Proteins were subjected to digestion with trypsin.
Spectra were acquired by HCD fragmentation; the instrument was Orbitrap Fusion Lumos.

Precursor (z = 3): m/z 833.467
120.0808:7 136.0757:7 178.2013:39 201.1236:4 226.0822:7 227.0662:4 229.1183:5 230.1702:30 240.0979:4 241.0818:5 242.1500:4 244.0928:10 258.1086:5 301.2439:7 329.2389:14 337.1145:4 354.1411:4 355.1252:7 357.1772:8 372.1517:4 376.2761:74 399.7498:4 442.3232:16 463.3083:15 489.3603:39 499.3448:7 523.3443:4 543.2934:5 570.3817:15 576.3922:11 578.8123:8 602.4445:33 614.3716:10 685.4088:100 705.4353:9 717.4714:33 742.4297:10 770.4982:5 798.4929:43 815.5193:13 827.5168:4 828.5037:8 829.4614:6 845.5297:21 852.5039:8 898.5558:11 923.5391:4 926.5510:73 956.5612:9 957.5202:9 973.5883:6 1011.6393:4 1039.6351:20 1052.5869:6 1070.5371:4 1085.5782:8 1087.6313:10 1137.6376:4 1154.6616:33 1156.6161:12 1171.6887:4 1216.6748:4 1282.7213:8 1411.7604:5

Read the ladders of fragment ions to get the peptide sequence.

Precursor: m/z 833.467; charge: 3+; neutral mass: 2497.379 Da.

In the y series, reading runs from the C-terminus and begins at water plus a proton (19.018):
y1 376.2761: +357.2583 = K(+229.16)
y2 489.3603: +113.0842 = L/I
y3 602.4445: +113.0842 = L/I
y4 717.4714: +115.0269 = D
y5 845.5297: +128.0583 = Q
y6 973.5883: +128.0586 = Q
y7 1087.6313: +114.0430 = N
y8 1216.6748: +129.0435 = E
What is left from the last y ion to MH+: 1281.71 = a stretch of undetermined residues

b series, N-terminal end first, starting from the mass of a proton (1.007):
b1 329.2389: +328.2316 = V with the terminal +229.16
b2 442.3232: +113.0843 = L/I
b3 570.3817: +128.0585 = Q
b4 685.4088: +115.0271 = D
b5 798.4929: +113.0841 = L/I
b6 926.5510: +128.0581 = Q
b7 1039.6351: +113.0841 = L/I
b8 1154.6616: +115.0265 = D
b9 1282.7213: +128.0597 = Q
b10 1411.7604: +129.0391 = E

[TMT6plex]-VLQDLQLDQENQQDLLK[TMT6plex] is the matched peptide, and its calculated mass is 2497.379 Da. The mass differences alone cannot distinguish L from I.

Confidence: 99%
Interpreted peaks:
201.1236: int. DL-CO
229.1183: int. DL
230.1702: cleaved tag
240.0979: int. QE-H2O
242.1500: int. LQ
244.0928: int. QD
258.1086: int. QE
301.2439: a1
329.2389: b1
354.1411: int. QEN-H2O
357.1772: int. LQD
372.1517: int. QEN
376.2761: y1
442.3232: b2
489.3603: y2
570.3817: b3
602.4445: y3
685.4088: b4
717.4714: y4
770.4982: a5
798.4929: b5
827.5168: y5-H2O
828.5037: y5-NH3
845.5297: y5
898.5558: a6
926.5510: b6
956.5612: y6-NH3
973.5883: y6
1011.6393: a7
1039.6351: b7
1085.5782: y16^2
1087.6313: y7
1137.6376: b8-NH3
1154.6616: b8
1216.6748: y8
1282.7213: b9
1411.7604: b10
Likely interfering peptide: [TMT6plex]-GIVDQSQQAYQEAFEISK[TMT6plex], 3+, precursor 833.77. Ions: y2 463.3083, b3 499.3448, y3 576.3922, b4 614.3716, y4 705.4353, b5 742.4297, b6 829.4614, y5 852.5039, y6 923.5391, b7 957.5202, y7 1052.5869, b9 1156.6161